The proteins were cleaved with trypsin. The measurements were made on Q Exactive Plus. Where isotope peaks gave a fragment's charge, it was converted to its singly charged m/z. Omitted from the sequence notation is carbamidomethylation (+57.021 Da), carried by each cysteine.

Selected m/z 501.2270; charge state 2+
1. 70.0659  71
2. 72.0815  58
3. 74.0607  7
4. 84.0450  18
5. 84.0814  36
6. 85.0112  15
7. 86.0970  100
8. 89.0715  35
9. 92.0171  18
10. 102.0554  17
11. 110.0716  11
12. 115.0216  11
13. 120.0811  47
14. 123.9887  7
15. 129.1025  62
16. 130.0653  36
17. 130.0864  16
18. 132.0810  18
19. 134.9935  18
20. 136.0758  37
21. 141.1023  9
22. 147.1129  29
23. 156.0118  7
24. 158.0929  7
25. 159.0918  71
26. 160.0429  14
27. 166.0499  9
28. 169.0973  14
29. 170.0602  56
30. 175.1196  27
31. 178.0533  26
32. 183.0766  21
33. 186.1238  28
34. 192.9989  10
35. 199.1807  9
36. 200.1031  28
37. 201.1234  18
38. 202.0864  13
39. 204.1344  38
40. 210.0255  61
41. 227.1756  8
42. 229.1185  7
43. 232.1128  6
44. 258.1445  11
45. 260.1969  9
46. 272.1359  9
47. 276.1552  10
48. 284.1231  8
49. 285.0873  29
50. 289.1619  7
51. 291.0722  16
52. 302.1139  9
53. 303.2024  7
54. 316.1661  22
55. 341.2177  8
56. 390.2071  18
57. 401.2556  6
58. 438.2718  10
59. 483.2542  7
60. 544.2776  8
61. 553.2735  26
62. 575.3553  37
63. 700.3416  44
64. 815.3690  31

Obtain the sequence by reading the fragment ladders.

The precursor, m/z 501.2270 with charge state 2+, has neutral mass 1000.439 Da.

y ladder (C-terminus first), start = water + proton (19.018):
y1 175.1196: +156.1018 = R
y2 289.1619: +114.0423 = N
y3 390.2071: +101.0452 = T
y4 553.2735: +163.0664 = Y
y5 700.3416: +147.0681 = F
y6 815.3690: +115.0274 = D
Beyond the last y ion, up to the whole peptide (MH+): 186.08 = W

Match: WDFYTNR, calculated mass 1000.440 Da.

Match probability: 99%
Peaks accounted for:
* 159.0918 = imm. W
* 120.0811 = imm. F
* 700.3416 = y5
* 136.0758 = imm. Y
* 815.3690 = y6
* 175.1196 = y1
* 553.2735 = y4
* 390.2071 = y3
* 272.1359 = y2-NH3
* 302.1139 = b2
* 74.0607 = imm. T
* 158.0929 = y1-NH3
* 289.1619 = y2